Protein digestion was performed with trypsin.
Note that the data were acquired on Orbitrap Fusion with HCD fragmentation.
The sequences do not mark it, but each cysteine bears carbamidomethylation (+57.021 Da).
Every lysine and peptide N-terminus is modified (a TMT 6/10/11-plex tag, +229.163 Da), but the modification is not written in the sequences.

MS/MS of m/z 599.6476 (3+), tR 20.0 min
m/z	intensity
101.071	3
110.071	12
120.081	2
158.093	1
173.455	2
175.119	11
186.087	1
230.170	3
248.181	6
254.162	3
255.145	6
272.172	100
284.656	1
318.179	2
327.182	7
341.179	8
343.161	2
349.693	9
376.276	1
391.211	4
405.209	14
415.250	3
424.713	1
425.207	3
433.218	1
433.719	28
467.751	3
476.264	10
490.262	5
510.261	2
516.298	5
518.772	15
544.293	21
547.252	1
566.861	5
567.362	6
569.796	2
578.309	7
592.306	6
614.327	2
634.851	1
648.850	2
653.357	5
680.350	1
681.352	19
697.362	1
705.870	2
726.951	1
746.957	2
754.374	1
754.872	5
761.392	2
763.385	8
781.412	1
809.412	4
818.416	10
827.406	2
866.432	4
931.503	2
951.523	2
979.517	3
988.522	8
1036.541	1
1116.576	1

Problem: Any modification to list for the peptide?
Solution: None to report.

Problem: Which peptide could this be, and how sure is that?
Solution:
* ANEHQGIGFLNDPR | 99%

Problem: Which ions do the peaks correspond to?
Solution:
mz,ion
101.071,imm Q
110.071,imm H
120.081,imm F
158.093,y1-NH3
175.119,y1
186.087,int. QG
230.170,whole tag
254.162,y2-H2O
255.145,y2-NH3
272.172,y2
318.179,int. IGF
341.179,b4++
343.161,int. LND
405.209,b5++
415.250,b2
424.713,b6-H2O++
425.207,b6-NH3++
433.719,b6++
490.262,b7++
510.261,b8-NH3++
516.298,a3
518.772,b8++
544.293,b3
592.306,b9++
614.327,y5
648.850,b10++
653.357,a4
681.352,b4
697.362,b11-NH3++
705.870,b11++
754.374,b12-H2O++
754.872,b12-NH3++
761.392,y6
763.385,b12++
781.412,a5
809.412,b5
818.416,y7
866.432,b6
931.503,y8
951.523,a7
979.517,b7
988.522,y9
1036.541,b8
1116.576,y10

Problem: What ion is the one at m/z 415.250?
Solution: The signal at m/z 415.250 corresponds to b2, namely the first 2 residues (AN), charge 1+.

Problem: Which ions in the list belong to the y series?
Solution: y1, y2, y5, y6, y7, y8, y9 and y10.